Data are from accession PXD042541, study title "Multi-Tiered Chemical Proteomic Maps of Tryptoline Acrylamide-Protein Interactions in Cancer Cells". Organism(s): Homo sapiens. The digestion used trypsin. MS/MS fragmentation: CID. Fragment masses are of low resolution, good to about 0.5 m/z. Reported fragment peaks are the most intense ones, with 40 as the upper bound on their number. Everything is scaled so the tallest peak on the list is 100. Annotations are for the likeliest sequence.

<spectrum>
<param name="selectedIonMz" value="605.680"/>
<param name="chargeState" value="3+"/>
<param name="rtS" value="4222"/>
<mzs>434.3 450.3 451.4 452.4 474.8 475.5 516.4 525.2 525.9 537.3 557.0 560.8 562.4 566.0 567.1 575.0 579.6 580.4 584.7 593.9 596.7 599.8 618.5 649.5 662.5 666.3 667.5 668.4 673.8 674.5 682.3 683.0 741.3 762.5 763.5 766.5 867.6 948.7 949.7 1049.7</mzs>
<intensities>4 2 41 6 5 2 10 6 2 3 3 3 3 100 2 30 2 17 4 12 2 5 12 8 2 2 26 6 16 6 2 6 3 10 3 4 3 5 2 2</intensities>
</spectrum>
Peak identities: 451.4 (y1+), 580.4 (y2+), 667.5 (y3+), 766.5 (y4+), 867.6 (y5+), 762.5 (b4+), 948.7 (b5+), 474.8 (b5++), 1049.7 (b6+), 575.0 (b7++), 618.5 (b8++), 562.4 (y2-H2O+), 516.4 (b6-H2O++), 566.0 (b7-H2O++), 673.8 (b9-H2O++), 649.5 (b3+ or y3-H2O+), 452.4 (y1+ iso1), 668.4 (y3+ iso1), 763.5 (b4+ iso1), 949.7 (b5+ iso1)
Likeliest peptide: [+304.2071]-ETNIWTVSEK[+304.2071] - very high
PTMs: a TMTpro tag on the N-terminus and a TMTpro tag on K10 | Formula: C69[13C]14H133N15[15N]4O25 | Bonds covered: 6 of 9 | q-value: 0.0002 | Protein's organism: Homo sapiens | Precursor neutral mass: 1814.018 Da